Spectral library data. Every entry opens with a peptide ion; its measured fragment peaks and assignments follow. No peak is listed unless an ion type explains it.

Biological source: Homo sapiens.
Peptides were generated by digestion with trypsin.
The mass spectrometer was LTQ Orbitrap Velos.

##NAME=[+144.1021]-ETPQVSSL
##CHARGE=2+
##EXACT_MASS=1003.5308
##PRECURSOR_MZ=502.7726
| 质荷比 | 相对强度 | 归属 |
| ----- | ----- | ----- |
| 101.071 | 30 | imm. Q |
| 102.055 | 27 | imm. E |
| 132.102 | 385 | y1 |
| 145.108 | 86 | whole tag |
| 147.076 | 172 | int. SS-CO |
| 157.061 | 78 | int. SS-H2O |
| 169.097 | 41 | int. VS-H2O |
| 175.071 | 176 | int. SS |
| 187.108 | 33 | int. VS |
| 198.124 | 50 | int. PQ-CO |
| 201.123 | 118 | y2-H2O |
| 219.134 | 434 | y2 |
| 226.119 | 308 | int. PQ |
| 246.157 | 116 | a1 |
| 274.152 | 330 | b1 |
| 288.156 | 54 | y3-H2O |
| 325.187 | 53 | int. PQV |
| 327.167 | 47 | int. TPQ |
| 347.205 | 57 | a2 |
| 357.190 | 85 | b2-H2O |
| 375.200 | 938 | b2 |
| 444.256 | 22 | a3 |
| 454.241 | 60 | b3-H2O |
| 472.252 | 33 | b3 |
| 572.316 | 286 | a4 |
| 582.301 | 101 | b4-H2O |
| 600.311 | 999 | b4 |
| 671.385 | 43 | a5 |
| 699.381 | 57 | b5 |
| 768.404 | 31 | b6-H2O |
END
How sure: very high

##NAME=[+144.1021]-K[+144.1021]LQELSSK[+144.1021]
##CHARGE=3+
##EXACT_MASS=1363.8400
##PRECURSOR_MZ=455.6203
| 质荷比 | 相对强度 | 归属 |
| ----- | ----- | ----- |
| 209.158 | 155 | b1++ |
| 265.700 | 91 | b2++ |
| 291.216 | 347 | y1 |
| 329.730 | 668 | b3++ |
| 378.249 | 418 | y2 |
| 385.738 | 112 | b4-NH3++ |
| 394.251 | 999 | b4++ |
| 417.307 | 46 | b1 |
| 442.280 | 38 | b5-NH3++ |
| 447.270 | 50 | y3-H2O |
| 449.618 | 174 | precursor-H2O+++ |
| 449.948 | 304 | precursor-NH3+++ |
| 450.793 | 252 | b5++ |
| 465.280 | 968 | y3 |
| 485.305 | 57 | b6-H2O++ |
| 494.310 | 65 | b6++ |
| 530.393 | 44 | b2 |
| 560.357 | 40 | y4-H2O |
| 578.365 | 403 | y4 |
| 658.453 | 84 | b3 |
| 689.398 | 94 | y5-H2O |
| 707.408 | 210 | y5 |
| 759.500 | 31 | a4 |
| 787.495 | 150 | b4 |
| 818.440 | 61 | y6-NH3 |
| 835.466 | 42 | y6 |
| 948.552 | 32 | y7 |
END
How sure: very high

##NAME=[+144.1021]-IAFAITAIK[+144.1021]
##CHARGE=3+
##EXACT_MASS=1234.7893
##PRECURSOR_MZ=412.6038
| 质荷比 | 相对强度 | 归属 |
| ----- | ----- | ----- |
| 120.081 | 133 | imm. F |
| 145.098 | 124 | int. TA-CO |
| 173.092 | 77 | int. TA |
| 202.653 | 30 | y2++ |
| 230.200 | 39 | a1 |
| 258.193 | 106 | b1 |
| 291.215 | 999 | y1 |
| 329.231 | 109 | b2 |
| 404.300 | 586 | y2 |
| 448.305 | 172 | a3 |
| 475.338 | 263 | y3 |
| 476.299 | 594 | b3 |
| 519.342 | 55 | a4 |
| 547.336 | 841 | b4 |
| 576.383 | 248 | y4 |
| 660.417 | 67 | b5 |
| 743.454 | 73 | b6-H2O |
END
How sure: very high

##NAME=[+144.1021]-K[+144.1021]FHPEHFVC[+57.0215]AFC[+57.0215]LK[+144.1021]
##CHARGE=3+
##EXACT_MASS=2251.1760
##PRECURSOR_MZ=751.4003
| 质荷比 | 相对强度 | 归属 |
| ----- | ----- | ----- |
| 110.071 | 512 | imm. H |
| 120.081 | 138 | imm. F |
| 145.108 | 146 | whole tag |
| 227.103 | 80 | int. PE |
| 232.075 | 67 | int. C[+57.0215]A |
| 257.140 | 144 | int. FH-CO |
| 267.109 | 97 | int. EH |
| 285.135 | 212 | int. FH |
| 291.215 | 722 | y1 |
| 346.152 | 86 | int. HPE-H2O |
| 351.221 | 145 | b3++ |
| 364.162 | 182 | int. HPE |
| 404.300 | 222 | y2 |
| 464.268 | 311 | b5++ |
| 511.230 | 80 | int. FHPE |
| 532.798 | 999 | b6++ |
| 564.326 | 323 | y3 |
| 606.333 | 479 | b7++ |
| 655.865 | 189 | b8++ |
| 663.330 | 159 | y9++ |
| 673.439 | 315 | a3 |
| 701.435 | 775 | b3 |
| 711.399 | 420 | y4 |
| 776.380 | 72 | y11++ |
| 776.875 | 89 | y11++ isotope |
| 782.436 | 267 | y5 |
| 899.534 | 64 | a5 |
| 927.529 | 335 | b5 |
| 942.465 | 466 | y6 |
| 1041.535 | 190 | y7 |
| 1188.592 | 150 | y8 |
END
How sure: very high

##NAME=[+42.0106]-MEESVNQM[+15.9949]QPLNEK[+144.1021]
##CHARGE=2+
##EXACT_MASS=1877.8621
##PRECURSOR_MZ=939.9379
| 质荷比 | 相对强度 | 归属 |
| ----- | ----- | ----- |
| 102.055 | 233 | imm. E |
| 104.053 | 74 | imm. M |
| 146.063 | 415 | a1 |
| 159.113 | 111 | int. SV-CO |
| 174.058 | 768 | b1 |
| 183.149 | 79 | int. PL-CO |
| 187.108 | 69 | int. SV |
| 211.144 | 54 | int. PL |
| 231.097 | 85 | int. EE-CO |
| 241.082 | 458 | int. EE-H2O |
| 243.109 | 265 | int. NQ |
| 259.092 | 590 | int. EE |
| 276.102 | 162 | int. QM[+15.9949] |
| 291.215 | 884 | y1 |
| 303.101 | 555 | b2 |
| 325.187 | 112 | int. PLN |
| 328.114 | 959 | int. EES-H2O |
| 346.124 | 120 | int. EES |
| 390.145 | 102 | int. NQM[+15.9949] |
| 402.247 | 325 | y2-H2O |
| 420.258 | 382 | y2 |
| 432.143 | 174 | b3 |
| 501.165 | 347 | b4-H2O |
| 517.275 | 133 | y3-NH3 |
| 519.173 | 63 | b4 |
| 534.300 | 617 | y3 |
| 600.231 | 47 | b5-H2O |
| 647.385 | 170 | y4 |
| 726.425 | 67 | y5-H2O |
| 727.413 | 114 | y5-NH3 |
| 744.438 | 999 | y5 |
| 854.485 | 81 | y6-H2O |
| 855.470 | 188 | y6-NH3 |
END
How sure: very high